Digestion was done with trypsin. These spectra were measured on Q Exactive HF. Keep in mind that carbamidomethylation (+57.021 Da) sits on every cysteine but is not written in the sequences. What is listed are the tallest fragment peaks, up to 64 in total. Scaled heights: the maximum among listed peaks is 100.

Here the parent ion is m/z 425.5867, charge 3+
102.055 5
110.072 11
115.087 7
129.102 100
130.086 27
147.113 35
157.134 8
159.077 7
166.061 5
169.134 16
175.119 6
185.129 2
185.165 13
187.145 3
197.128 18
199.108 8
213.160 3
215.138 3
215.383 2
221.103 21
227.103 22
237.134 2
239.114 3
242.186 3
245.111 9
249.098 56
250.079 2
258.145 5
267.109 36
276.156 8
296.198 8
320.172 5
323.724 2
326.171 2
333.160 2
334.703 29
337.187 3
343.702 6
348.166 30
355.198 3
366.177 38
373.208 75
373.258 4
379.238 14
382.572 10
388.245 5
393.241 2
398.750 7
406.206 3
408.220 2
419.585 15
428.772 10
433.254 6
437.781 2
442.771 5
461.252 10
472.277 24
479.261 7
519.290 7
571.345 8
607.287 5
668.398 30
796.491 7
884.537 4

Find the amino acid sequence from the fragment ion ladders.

The neutral mass of the precursor (m/z 425.5867, 3+) is 1273.738 Da.

We read the y series from the C-terminus, starting from water plus a proton (19.018):
y1 147.113: +128.095 = K
y2 276.156: +129.043 = E
y3 373.208: +97.052 = P
y4 472.277: +99.069 = V
y5 571.345: +99.068 = V
y6 668.398: +97.053 = P
y7 796.491: +128.093 = K
Interval from the last y ion to the full peptide (MH+): 478.25 = an unread stretch

b ladder, read from the N-terminal end, beginning with a proton (1.007):
b2 267.109: +266.102 = a gap that fits E + H (order open)
b3 366.177: +99.068 = V
b4 479.261: +113.084 = L/I

Putting the steps together: [gap 266.102]VLKPVVPEK. This is not a full sequence. L is written for L/I.

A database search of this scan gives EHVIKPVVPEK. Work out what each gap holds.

Gap 266.102 -> EH (266.102)
Calculated mass 1273.739 Da; observed 1273.738 Da.

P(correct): 0.99
Fragment matches:
102.06,a1
110.07,immonium H
129.10,y1-H2O
130.09,y1-NH3
147.11,y1
169.13,int. PV-CO
185.17,int. VI-CO
197.13,int. PV
199.11,int. PE-CO
213.16,int. VI
227.10,int. PE
237.13,int. HV
239.11,a2
242.19,int. IK
249.10,b2-H2O
258.15,y2-H2O
267.11,b2
276.16,y2
296.20,int. PVV
326.17,int. VPE
334.70,y6^2
343.70,b6-H2O^2
348.17,b3-H2O
355.20,y3-H2O
366.18,b3
373.21,y3
382.57,y10^3
393.24,b7-H2O^2
398.75,y7^2
419.59,precursor-H2O^3
442.77,b8-H2O^2
461.25,b4-H2O
472.28,y4
479.26,b4
571.35,y5
668.40,y6
796.49,y7
884.54,b8-H2O